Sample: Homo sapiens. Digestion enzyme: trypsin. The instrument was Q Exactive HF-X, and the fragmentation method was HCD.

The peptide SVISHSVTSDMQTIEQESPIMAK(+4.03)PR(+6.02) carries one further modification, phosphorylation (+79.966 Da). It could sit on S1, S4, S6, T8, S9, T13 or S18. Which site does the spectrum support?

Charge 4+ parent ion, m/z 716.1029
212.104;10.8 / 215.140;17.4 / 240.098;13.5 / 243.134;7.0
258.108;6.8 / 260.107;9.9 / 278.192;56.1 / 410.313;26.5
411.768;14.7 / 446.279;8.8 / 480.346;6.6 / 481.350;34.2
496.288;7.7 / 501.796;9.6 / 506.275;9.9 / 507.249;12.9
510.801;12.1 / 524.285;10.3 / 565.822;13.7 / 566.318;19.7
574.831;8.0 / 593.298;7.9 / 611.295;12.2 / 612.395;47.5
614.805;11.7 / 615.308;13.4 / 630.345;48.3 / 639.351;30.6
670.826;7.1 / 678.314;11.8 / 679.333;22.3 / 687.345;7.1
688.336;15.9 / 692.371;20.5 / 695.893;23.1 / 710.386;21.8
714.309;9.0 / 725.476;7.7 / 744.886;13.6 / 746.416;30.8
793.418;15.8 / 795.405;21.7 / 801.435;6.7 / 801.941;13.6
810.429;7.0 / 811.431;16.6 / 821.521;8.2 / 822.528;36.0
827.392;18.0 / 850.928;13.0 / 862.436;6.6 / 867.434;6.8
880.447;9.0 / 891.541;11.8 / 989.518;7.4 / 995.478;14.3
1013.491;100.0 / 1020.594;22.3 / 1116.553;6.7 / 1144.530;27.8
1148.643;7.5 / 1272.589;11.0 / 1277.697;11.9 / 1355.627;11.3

What is seen for y11^2+ at 688.336, y12^2+ at 744.886 and y8 at 989.518 fits S18 and does not fit T13. y13^2+ at 795.405, b10 at 1013.491 and b11 at 1144.530 will fit S18 but will not fit S9. Placement on S18 fits y13^2+ at 795.405, b10 at 1013.491 and b11 at 1144.530; placement on T8 does not. Localized to S18: SVISHSVTSDMQTIEQES(+79.97)PIMAK(+4.03)PR(+6.02).

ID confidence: secure
Fragment assignments: 278.19 is y2, 410.31 is y3, 481.35 is y4, 612.40 is y5, 725.48 is y6, 822.53 is y7, 411.77 is y7^2+, 989.52 is y8, 688.34 is y11^2+, 744.89 is y12^2+, 795.41 is y13^2+, 524.29 is b5, 710.39 is b7, 811.43 is b8, 1013.49 is b10, 507.25 is b10^2+, 1144.53 is b11, 1272.59 is b12, 891.54 is y8-H3PO4, 446.28 is y8-H3PO4^2+, 1020.59 is y9-H3PO4, 510.80 is y9-H3PO4^2+, 1148.64 is y10-H3PO4, 574.83 is y10-H3PO4^2+, 614.81 is y10-H2O^2+, 615.31 is y10-NH3^2+, 1277.70 is y11-H3PO4, 639.35 is y11-H3PO4^2+, 679.33 is y11-H2O^2+, 695.89 is y12-H3PO4^2+, 746.42 is y13-H3PO4^2+, 850.93 is y14-NH3^2+, 506.28 is b5-H2O, 593.30 is b6-H2O, 692.37 is b7-H2O, 793.42 is b8-H2O, 880.45 is b9-H2O, 995.48 is b10-H2O, 1355.63 is b13-H2O, 678.31 is b13-H2O^2+, 496.29 is a5, 215.14 is internal-TI, 240.10 is internal-EQ-H2O, 243.13 is internal-IE, 258.11 is internal-EQ, 260.11 is internal-MQ